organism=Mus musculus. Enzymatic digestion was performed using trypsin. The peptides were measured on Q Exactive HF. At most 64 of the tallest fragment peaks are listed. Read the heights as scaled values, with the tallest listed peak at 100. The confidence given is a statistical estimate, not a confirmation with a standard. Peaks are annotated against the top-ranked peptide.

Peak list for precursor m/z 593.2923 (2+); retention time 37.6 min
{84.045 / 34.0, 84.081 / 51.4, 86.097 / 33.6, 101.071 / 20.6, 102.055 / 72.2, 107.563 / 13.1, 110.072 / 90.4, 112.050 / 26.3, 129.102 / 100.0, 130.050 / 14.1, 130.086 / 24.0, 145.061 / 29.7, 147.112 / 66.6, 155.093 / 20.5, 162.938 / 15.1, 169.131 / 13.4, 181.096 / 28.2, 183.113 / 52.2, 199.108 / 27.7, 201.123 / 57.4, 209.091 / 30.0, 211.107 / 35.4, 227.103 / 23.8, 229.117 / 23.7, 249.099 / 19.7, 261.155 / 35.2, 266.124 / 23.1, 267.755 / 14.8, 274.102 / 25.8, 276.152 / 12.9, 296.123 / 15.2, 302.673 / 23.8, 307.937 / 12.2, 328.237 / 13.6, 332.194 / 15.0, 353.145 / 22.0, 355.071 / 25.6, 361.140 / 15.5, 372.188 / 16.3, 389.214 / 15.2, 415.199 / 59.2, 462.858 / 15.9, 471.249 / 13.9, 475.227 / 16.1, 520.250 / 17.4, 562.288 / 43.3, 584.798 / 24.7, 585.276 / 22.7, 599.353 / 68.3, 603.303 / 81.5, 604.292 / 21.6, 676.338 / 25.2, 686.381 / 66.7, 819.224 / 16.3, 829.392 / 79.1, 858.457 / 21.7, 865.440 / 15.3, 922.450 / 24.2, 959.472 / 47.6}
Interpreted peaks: y1 at 147.11; y2 at 261.16; y3 at 389.21; y5 at 599.35; y6 at 686.38; y9 at 959.47; b2 at 227.10; y1-H2O at 129.10; y1-NH3 at 130.09; y3-NH3 at 372.19; y10-NH3^2+ at 520.25; b2-H2O at 209.09; b3-H2O at 296.12; b4-H2O at 353.15; a1 at 102.06; a2 at 199.11; internal SGE at 274.10; internal SGES at 361.14; Imm-E-H2O at 84.05; Imm-K-NH3 at 84.08; Imm-L/I at 86.10; Imm-Q at 101.07
Best candidate: EPSGESPIQNK (prob. 0.99)
Theoretical neutral mass: 1184.5673 Da | Precursor mass error: +2.3 ppm | Share of listed intensity explained: 44% | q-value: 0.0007 | From protein: Erlin-1 (Erlin1, Q91X78) | Species: Mus musculus | Measured neutral mass: 1184.570 Da | Order not fixed by the main ion series: E1-P2, S3-E5, P7-I8